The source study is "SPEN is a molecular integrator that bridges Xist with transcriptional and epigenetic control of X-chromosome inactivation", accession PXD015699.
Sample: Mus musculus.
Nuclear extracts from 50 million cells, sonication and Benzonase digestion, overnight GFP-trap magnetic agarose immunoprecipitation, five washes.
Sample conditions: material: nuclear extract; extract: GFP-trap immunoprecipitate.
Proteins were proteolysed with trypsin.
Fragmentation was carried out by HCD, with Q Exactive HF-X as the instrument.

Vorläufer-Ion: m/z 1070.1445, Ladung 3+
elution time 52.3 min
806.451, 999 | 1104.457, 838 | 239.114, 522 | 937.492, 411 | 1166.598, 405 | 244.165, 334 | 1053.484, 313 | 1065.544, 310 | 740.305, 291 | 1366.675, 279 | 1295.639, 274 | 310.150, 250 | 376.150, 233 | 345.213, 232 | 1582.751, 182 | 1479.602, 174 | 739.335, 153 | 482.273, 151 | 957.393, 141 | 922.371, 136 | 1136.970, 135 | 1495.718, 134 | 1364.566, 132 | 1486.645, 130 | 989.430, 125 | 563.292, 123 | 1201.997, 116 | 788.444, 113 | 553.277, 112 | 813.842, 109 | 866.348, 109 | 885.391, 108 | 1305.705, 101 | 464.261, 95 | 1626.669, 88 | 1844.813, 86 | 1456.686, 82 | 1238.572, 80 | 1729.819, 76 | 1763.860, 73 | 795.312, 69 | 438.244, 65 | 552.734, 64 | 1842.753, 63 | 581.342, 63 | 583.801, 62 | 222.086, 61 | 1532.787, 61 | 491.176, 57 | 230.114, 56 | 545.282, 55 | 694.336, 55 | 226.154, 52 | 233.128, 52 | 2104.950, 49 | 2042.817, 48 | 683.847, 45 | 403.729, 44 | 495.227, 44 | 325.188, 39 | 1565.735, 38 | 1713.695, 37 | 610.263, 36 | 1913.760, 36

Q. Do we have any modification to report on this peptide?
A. Modifications to report: none.

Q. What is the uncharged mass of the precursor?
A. The value is 3207.412 Da, the product of (m/z − 1.00728) and 3.

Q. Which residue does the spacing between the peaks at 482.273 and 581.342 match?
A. The interval measures 99.069 and matches valine (V), residue mass 99.068.

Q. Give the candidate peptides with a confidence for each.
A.
- THAKDGESYDPYDFSEAETQMPQVHTPK [0.99]

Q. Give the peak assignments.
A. 806.451 -> y7+, 1104.457 -> b10+, 239.114 -> b2+, 937.492 -> y8+, 1166.598 -> y10+, 244.165 -> y2+, 1065.544 -> y9+, 740.305 -> b13++, 1366.675 -> y12+, 1295.639 -> y11+, 310.150 -> b3+, 376.150 -> int YDP, 345.213 -> y3+, 1582.751 -> y14+, 1479.602 -> b13+, 739.335 -> b7+, 482.273 -> y4+, 957.393 -> b17++, 1495.718 -> y13+, 1364.566 -> b12+, 989.430 -> b9+, 563.292 -> int PQVHT, 1201.997 -> b21++, 788.444 -> y7-H2O+, 553.277 -> b5+, 813.842 -> b14++, 464.261 -> y4-H2O+, 1626.669 -> b14+, 1729.819 -> y15+, 438.244 -> b4+, 552.734 -> b10++, 1842.753 -> b16+, 581.342 -> y5+, 583.801 -> y10++, 491.176 -> int DPYD, 230.114 -> int TQ, 226.154 -> y2-H2O+, 233.128 -> y4-NH3++, 2104.950 -> y18+, 2042.817 -> b18+, 683.847 -> y12++, 403.729 -> y7++, 325.188 -> int PQV, 1565.735 -> y14-NH3+, 1713.695 -> b15+, 1913.760 -> b17+

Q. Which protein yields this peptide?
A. DNA replication licensing factor MCM3 (Mcm3, P25206), residues 694 to 721.

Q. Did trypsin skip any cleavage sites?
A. The peptide has 1, after K4.